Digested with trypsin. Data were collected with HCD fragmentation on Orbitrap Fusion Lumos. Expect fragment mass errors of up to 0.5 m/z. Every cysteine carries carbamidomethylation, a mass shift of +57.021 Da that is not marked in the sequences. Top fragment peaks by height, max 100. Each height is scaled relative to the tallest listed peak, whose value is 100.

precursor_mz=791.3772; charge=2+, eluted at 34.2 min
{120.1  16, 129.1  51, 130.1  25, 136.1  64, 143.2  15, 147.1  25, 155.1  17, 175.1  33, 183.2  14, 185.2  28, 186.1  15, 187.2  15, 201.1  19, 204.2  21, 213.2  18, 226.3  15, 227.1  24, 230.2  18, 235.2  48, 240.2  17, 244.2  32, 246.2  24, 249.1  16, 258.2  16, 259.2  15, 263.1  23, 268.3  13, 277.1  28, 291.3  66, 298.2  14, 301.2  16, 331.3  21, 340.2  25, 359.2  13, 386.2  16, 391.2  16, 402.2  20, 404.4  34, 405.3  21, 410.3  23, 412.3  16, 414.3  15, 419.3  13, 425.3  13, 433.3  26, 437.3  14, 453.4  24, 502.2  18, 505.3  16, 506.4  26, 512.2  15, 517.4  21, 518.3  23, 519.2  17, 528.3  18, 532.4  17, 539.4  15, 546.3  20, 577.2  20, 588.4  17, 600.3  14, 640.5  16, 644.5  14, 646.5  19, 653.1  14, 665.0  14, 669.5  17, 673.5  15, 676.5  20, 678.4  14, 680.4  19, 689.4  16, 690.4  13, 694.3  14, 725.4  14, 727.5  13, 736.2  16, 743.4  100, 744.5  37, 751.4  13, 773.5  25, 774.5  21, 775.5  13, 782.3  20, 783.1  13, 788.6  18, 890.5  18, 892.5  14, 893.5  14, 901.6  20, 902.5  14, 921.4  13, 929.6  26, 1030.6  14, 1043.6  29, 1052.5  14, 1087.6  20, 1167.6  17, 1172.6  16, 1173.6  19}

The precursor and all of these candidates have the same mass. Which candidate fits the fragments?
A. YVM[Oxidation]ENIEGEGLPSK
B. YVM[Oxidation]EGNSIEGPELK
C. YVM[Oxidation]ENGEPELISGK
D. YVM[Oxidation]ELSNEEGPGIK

Answer: C, YVM[Oxidation]ENGEPELISGK. Matched b and y fragment ions: 9 for A, 6 for B, 14 for C and 8 for D.

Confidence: near certain
Labelled peaks: 147.1 y(1) | 204.2 y(2) | 291.3 y(3) | 404.4 y(4) | 517.4 y(5) | 646.5 y(6) | 743.4 y(7) | 929.6 y(9) | 1043.6 y(10) | 1172.6 y(11) | 263.1 b(2) | 410.3 b(3) | 539.4 b(4) | 653.1 b(5) | 129.1 y(1)-H2O | 235.2 a(2) | 782.3 parent-H2O^2+ | 744.5 y(7) iso1